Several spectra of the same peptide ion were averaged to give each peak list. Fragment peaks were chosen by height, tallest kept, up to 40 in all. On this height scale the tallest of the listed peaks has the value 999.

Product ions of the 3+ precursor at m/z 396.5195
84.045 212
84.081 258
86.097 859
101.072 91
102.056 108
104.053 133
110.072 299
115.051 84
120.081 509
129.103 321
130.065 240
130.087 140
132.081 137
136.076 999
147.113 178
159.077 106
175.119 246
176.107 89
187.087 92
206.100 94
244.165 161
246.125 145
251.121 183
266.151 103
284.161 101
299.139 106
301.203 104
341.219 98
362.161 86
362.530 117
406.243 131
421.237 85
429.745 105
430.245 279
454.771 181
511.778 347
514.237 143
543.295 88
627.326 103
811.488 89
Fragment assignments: immonium E-H2O 84.045 | immonium L/I 86.097 | immonium E 102.056 | immonium H 110.072 | y1 175.119 | a2 246.125 | y4 514.237 | y5 627.326
Rank 1: SWTGELSHDR, 90%
Modified residues: none
Calculated mass: 1186.5367 Da
Share of listed intensity explained: 27%
Backbone bonds with an ion: 3 of 9
Residues the ladder does not order: S1-E5, S7-D9

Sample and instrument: Species: Escherichia coli. The experiment used HCD for fragmentation.